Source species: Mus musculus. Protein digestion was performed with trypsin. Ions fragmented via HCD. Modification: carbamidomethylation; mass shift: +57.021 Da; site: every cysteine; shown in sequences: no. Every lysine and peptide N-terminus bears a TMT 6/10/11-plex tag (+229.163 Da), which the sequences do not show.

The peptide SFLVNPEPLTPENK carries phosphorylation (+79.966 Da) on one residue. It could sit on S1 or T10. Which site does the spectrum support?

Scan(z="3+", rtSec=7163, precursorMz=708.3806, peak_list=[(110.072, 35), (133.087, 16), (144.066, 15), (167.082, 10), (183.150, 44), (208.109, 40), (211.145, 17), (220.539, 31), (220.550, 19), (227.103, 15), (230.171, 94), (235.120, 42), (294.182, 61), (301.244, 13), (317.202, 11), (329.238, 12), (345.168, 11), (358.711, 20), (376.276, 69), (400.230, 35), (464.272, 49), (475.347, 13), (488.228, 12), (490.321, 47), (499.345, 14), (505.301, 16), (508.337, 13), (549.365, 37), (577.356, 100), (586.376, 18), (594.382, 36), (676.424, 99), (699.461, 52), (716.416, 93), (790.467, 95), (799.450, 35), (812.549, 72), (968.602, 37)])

Looking at b_3+ at 577.356, b_4+ at 676.424 and b_5+ at 790.467, the match is with T10, not with S1. Localized to T10: SFLVNPEPLT(ph)PENK.

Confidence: 99%
Fragment ions:
ion	m/z
internal-PL-CO	183.150
internal-PL	211.145
internal-PE	227.103
tag ion	230.171
b_1+	317.202
y_4++	358.711
y_1+	376.276
y_5-H3PO4++	400.230
b_2+	464.272
y_2+	490.321
y_7-H3PO4++	505.301
a_3+	549.365
b_3+	577.356
b_4+	676.424
y_4+	716.416
b_5+	790.467
y_5-H3PO4+	799.450